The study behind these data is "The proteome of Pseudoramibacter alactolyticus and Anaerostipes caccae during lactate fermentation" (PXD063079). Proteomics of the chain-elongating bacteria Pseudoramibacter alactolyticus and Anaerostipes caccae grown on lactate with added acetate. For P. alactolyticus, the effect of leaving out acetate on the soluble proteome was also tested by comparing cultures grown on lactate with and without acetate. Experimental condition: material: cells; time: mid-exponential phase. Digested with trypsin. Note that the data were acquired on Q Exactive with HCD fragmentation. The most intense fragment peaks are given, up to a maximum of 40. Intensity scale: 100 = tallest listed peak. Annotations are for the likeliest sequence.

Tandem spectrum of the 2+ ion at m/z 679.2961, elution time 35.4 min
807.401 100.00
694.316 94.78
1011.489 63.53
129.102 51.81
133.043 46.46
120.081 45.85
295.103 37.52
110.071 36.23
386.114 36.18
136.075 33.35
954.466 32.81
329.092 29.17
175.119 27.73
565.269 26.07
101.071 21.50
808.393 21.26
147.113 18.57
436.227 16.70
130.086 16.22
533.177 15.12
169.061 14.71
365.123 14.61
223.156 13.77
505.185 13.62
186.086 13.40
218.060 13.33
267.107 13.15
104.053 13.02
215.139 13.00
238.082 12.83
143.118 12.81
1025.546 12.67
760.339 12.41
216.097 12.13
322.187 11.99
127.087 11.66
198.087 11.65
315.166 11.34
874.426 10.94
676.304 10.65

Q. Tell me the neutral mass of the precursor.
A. 1356.578 Da. Working: subtract the proton mass 1.00728 from the m/z, then multiply by 2.

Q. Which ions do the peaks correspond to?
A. 175.119 -> y1, 322.187 -> y2, 436.227 -> y3, 565.269 -> y4, 694.316 -> y5, 807.401 -> y6, 954.466 -> y7, 1011.489 -> y8, 676.304 -> y5-H2O, 169.061 -> b2-H2O, 329.092 -> b3-H2O, 386.114 -> b4-H2O, 533.177 -> b5-H2O, 218.060 -> int GC[Carbamidomethyl], 120.081 -> immonium F, 133.043 -> immonium C(cam)

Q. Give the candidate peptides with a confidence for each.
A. EGC[Carbamidomethyl]GFLEENFR (prob. 0.99)